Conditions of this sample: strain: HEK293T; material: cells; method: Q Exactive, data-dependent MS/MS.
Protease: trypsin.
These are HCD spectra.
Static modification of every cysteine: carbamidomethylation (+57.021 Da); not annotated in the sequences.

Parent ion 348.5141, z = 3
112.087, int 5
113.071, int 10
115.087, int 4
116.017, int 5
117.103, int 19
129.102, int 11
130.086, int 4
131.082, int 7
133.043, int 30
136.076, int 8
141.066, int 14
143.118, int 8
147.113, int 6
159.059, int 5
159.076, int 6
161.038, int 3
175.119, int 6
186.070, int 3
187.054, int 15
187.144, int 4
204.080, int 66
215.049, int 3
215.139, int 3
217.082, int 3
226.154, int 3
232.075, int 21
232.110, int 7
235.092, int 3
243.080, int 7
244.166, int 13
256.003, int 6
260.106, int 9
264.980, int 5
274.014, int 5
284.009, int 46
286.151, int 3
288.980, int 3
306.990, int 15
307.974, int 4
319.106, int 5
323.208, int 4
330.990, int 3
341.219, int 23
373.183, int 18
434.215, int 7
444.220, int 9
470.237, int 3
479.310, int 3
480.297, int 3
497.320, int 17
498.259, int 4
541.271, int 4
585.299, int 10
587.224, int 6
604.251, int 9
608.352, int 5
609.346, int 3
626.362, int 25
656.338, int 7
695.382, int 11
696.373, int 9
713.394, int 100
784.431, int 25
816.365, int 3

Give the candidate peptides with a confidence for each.
VCASERPPK
Confidence: 0.99

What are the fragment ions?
{"112.087": "imm R-17", "129.102": "y_1-18", "130.086": "y_1-17", "133.043": "imm C(cam)", "147.113": "y_1", "226.154": "y_2-18", "232.110": "a_2", "244.166": "y_2", "260.106": "b_2", "319.106": "CAS internal", "323.208": "y_3-18", "341.219": "y_3", "373.183": "SER internal", "444.220": "ASER internal", "470.237": "SERP internal", "479.310": "y_4-18", "480.297": "y_4-17", "497.320": "y_4", "608.352": "y_5-18", "626.362": "y_5", "695.382": "y_6-18", "696.373": "y_6-17", "713.394": "y_6", "784.431": "y_7"}

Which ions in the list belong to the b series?
b2.

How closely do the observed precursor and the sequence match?
The calculated m/z comes out at 348.5149, for an error of -2.4 ppm.

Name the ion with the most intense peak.
At m/z 713.394 the ion is y_6, which denotes the last 6 residues (SERPPK), charge 1+.